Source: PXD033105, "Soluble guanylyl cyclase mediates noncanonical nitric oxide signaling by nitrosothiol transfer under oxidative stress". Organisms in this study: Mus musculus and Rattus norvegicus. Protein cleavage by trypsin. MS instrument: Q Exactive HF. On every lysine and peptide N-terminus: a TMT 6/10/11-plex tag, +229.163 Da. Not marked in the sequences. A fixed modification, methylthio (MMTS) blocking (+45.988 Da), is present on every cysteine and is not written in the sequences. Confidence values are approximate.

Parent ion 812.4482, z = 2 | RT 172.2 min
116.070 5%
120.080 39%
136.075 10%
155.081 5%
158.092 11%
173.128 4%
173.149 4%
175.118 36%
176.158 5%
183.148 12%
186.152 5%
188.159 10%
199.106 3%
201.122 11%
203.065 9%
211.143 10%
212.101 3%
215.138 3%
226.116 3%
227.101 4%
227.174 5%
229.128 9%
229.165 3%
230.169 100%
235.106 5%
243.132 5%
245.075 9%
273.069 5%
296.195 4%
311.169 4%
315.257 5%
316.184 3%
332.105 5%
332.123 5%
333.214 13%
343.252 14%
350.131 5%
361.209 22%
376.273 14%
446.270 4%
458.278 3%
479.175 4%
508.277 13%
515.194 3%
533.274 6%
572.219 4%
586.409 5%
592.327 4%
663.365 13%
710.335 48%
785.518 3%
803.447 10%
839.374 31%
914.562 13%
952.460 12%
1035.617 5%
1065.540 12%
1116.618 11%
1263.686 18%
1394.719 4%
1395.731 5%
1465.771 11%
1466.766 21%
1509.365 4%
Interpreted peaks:
ion	m/z
y1	175.118
y4	446.270
y7	785.518
y8	914.562
y10	1116.618
y11	1263.686
b1	361.209
b2	508.277
b4	710.335
b5	839.374
b6	952.460
b7	1065.540
y1-NH3	158.092
y2-NH3	229.128
a1	333.214
precursor-H2O²⁺	803.447
internal LS-CO	173.128
internal LS	201.122
internal SD	203.065
internal EI-CO	215.138
internal IL	227.174
internal FS	235.106
internal EI	243.132
internal DE	245.075
internal SDE	332.105
internal FSD-H2O	332.123
internal FSD	350.131
internal FSDE	479.175
immonium F	120.080
whole tag	230.169
Sequence: MFSDEILLSLAR
How sure: firm
Formula: C70[13C]4H123N16[15N]O21S | Theoretical neutral mass: 1622.8905 Da | Error: -5.3 ppm | Explained intensity: 68% | Cleavages seen: 8 of 11 | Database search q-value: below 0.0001